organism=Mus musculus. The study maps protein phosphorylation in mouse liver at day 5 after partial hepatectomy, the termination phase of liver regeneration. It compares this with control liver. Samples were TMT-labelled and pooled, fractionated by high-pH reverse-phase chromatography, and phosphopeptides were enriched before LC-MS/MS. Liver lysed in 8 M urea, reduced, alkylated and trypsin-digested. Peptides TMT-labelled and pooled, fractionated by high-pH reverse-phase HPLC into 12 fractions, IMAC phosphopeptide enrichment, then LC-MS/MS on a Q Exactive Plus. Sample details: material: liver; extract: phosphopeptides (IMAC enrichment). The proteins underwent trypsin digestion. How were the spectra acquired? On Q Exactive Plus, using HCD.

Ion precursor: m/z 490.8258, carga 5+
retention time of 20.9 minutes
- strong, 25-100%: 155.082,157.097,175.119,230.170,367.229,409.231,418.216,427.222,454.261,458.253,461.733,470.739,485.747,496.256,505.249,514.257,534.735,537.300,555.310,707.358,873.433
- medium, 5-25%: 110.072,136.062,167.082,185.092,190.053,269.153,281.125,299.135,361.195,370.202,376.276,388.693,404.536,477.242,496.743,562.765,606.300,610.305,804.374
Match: [TMT6plex]-HSTPSNSSNPSGPPS[Phospho]PNSPHR, 99%
Modified residues: a TMT 6/10/11-plex tag on the N-terminus and phosphorylation on S15; Chemical formula: C95[13C]4H154N32[15N]O38P; Theoretical neutral mass: 2449.0975 Da; Precursor mass error: -2.0 ppm; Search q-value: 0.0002; Source protein: Serine/threonine-protein kinase MRCK beta (Cdc42bpb, Q7TT50); Residues: 1678-1698; Protein's organism: Mus musculus; Measured neutral mass: 2449.093 Da; Order not shown by the fragments: P4-S5, N9-G12, P13-S15, N17-S18, P19-H20
Peak assignments: 555.31 is b3, 873.43 is y8-H3PO4, 175.12 is y1, 409.23 is y3, 230.17 is tag ion, 707.36 is y6, 367.23 is b1, 485.75 is y9-H3PO4²⁺, 514.26 is b8²⁺, 461.73 is b7-H2O²⁺, 505.25 is b8-H2O²⁺, 427.22 is b6²⁺, 418.22 is b6-H2O²⁺, 534.74 is y9²⁺, 454.26 is b2, 470.74 is b7²⁺, 157.10 is int(PS-CO), 155.08 is int(GP), 537.30 is b3-H2O, 269.15 is b3-H2O²⁺, 167.08 is int(PS-H2O), 361.20 is b5-H2O²⁺, 606.30 is y12-H3PO4²⁺, 110.07 is H immonium, 281.13 is int(PSN-H2O), 388.69 is y7-H3PO4²⁺, 299.14 is int(PSN), 562.77 is b9-NH3²⁺, 610.31 is y5, 370.20 is b5²⁺, 185.09 is int(PS)